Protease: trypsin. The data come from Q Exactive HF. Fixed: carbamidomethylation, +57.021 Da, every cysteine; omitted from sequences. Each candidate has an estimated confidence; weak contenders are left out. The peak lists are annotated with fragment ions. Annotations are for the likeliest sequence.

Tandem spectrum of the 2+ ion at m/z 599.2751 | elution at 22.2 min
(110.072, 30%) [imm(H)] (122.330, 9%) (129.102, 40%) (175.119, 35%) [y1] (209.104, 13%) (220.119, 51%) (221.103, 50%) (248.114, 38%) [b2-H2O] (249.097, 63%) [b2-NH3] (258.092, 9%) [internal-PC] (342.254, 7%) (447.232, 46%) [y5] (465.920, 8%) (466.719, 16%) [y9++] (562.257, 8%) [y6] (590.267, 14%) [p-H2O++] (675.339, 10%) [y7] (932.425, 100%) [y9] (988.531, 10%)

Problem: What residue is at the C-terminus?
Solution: That is arginine (R).

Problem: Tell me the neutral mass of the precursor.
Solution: The m/z less the proton mass (1.00728), all multiplied by 2, is 1196.536 Da.

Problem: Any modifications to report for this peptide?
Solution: No, none to report.

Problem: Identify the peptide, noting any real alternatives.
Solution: QHPCLDGSAGR, 99%

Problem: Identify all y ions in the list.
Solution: y1, y5, y6, y7 and y9.

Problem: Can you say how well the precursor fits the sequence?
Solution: The deviation from the calculated m/z of 599.2751 is 0.0 ppm.

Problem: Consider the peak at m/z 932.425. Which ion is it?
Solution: The annotation at m/z 932.425 is y9, which stands for the last 9 residues (PCLDGSAGR), charge 1+.